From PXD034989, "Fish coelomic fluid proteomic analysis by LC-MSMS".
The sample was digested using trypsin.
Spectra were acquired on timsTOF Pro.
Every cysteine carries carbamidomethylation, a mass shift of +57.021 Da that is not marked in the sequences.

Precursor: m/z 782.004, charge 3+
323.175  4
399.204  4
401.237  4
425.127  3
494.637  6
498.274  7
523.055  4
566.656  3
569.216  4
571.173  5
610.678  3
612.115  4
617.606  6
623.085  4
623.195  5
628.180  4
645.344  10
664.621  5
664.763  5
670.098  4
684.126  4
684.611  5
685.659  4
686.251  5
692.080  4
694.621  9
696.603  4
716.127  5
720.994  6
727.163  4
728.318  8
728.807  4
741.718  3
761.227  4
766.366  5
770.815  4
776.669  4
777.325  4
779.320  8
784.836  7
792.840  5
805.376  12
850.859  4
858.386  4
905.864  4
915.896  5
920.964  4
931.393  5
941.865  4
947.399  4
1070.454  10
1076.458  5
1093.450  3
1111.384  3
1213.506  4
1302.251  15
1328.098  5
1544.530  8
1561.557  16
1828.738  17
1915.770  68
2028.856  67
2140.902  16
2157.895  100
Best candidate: SVEISEDEKDEYDCFVSHR
Chance of being right: 99%
Theoretical neutral mass: 2342.9961 Da | Matched intensity: 54% | Bond coverage: 10 of 18 | Source protein: Uncharacterized protein LOC113054732 (LOC113054732, A0A6P6KVF3)
Assignments:
323.175  4 = y5 2+
399.204  4 = y3
401.237  4 = ?
425.127  3 = ?
494.637  6 = ?
498.274  7 = y4
523.055  4 = ?
566.656  3 = ?
569.216  4 = ?
571.173  5 = ?
610.678  3 = ?
612.115  4 = ?
617.606  6 = ?
623.085  4 = ?
623.195  5 = ?
628.180  4 = ?
645.344  10 = y5
664.621  5 = ?
664.763  5 = ?
670.098  4 = ?
684.126  4 = ?
684.611  5 = ?
685.659  4 = ?
686.251  5 = ?
692.080  4 = ?
694.621  9 = ?
696.603  4 = ?
716.127  5 = ?
720.994  6 = ?
727.163  4 = ?
728.318  8 = y11 2+
728.807  4 = ?
741.718  3 = ?
761.227  4 = ?
766.366  5 = ?
770.815  4 = ?
776.669  4 = ?
777.325  4 = ?
779.320  8 = ?
784.836  7 = ?
792.840  5 = y12 2+
805.376  12 = y6
850.859  4 = ?
858.386  4 = ?
905.864  4 = y14-H2O 2+
915.896  5 = ?
920.964  4 = ?
931.393  5 = ?
941.865  4 = ?
947.399  4 = ?
1070.454  10 = y17-H2O 2+
1076.458  5 = ?
1093.450  3 = ?
1111.384  3 = ?
1213.506  4 = ?
1302.251  15 = ?
1328.098  5 = ?
1544.530  8 = ?
1561.557  16 = ?
1828.738  17 = y14
1915.770  68 = y15
2028.856  67 = y16
2140.902  16 = ?
2157.895  100 = y17